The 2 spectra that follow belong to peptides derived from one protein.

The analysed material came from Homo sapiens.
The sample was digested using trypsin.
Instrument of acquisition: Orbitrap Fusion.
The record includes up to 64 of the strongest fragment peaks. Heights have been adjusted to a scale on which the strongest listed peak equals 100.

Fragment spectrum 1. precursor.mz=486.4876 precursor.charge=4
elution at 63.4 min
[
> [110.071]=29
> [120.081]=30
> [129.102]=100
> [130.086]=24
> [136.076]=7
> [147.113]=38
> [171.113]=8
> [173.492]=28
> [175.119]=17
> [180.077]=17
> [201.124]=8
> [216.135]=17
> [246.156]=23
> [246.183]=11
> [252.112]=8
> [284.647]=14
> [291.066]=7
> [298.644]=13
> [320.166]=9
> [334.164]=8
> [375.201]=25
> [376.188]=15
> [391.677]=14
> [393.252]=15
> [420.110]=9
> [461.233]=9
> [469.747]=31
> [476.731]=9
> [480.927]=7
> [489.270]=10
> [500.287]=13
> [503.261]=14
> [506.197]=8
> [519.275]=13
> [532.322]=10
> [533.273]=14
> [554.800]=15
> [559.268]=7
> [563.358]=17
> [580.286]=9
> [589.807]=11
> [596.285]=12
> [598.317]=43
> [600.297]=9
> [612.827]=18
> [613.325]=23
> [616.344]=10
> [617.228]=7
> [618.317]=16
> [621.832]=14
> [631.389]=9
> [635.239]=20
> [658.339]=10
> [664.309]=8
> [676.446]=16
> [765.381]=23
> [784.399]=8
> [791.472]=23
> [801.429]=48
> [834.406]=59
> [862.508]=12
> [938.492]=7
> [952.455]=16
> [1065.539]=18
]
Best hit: SKC(cm)EELSGLHGQLQEAR
Match probability: 99%
Peak annotations:
801.43,y(7)+
598.32,y(11)++
469.75,y(8)++
110.07,Imm-H
375.20,y(3)+
246.16,y(2)+
635.24,b(5)+
175.12,y(1)+
180.08,b(3)-H2O++
216.14,b(2)+
554.80,y(10)++
503.26,y(4)+
589.81,y(11)-NH3++
616.34,y(5)+
461.23,y(8)-NH3++
420.11,internal-C(cm)EE
784.40,y(7)-NH3+
506.20,b(4)+
664.31,b(12)++
938.49,y(8)+
617.23,b(5)-H2O+
Likely interfering peptide: SKENHADLGIFVK/3 at m/z 486.60, with y(1)+ 147.11, y(2)+ 246.18, y(3)+ 393.25, y(5)+ 563.36, b(5)+ 596.29, y(6)+ 676.45, y(7)+ 791.47, y(8)+ 862.51, b(9)+ 952.46, b(10)+ 1065.54

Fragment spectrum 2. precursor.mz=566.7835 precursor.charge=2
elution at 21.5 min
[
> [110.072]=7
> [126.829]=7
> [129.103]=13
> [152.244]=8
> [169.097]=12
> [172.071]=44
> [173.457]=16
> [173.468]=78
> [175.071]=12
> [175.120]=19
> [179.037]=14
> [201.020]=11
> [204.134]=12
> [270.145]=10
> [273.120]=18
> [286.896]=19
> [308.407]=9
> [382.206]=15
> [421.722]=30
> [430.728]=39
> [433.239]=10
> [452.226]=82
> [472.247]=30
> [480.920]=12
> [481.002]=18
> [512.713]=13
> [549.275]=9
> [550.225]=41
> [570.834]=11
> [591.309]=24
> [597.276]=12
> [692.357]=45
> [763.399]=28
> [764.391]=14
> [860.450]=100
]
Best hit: GNTPATGTTQGK
Match probability: 99%
Peak annotations:
860.45,y(9)+
692.36,y(7)+
172.07,b(2)+
430.73,y(9)++
421.72,y(9)-H2O++
472.25,y(10)-H2O++
763.40,y(8)+
591.31,y(6)+
273.12,b(3)+
382.21,y(8)++
129.10,y(1)-H2O+
169.10,internal-PA
204.13,y(2)+
433.24,y(4)+
270.15,internal-TPA

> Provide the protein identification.
Ribosome-binding protein 1 (RRBP1, Q9P2E9).

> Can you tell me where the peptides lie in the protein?
GNTPATGTTQGK (189-200), SKCEELSGLHGQLQEAR (931-947).

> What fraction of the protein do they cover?
Coverage = 29/1410 residues = 2%.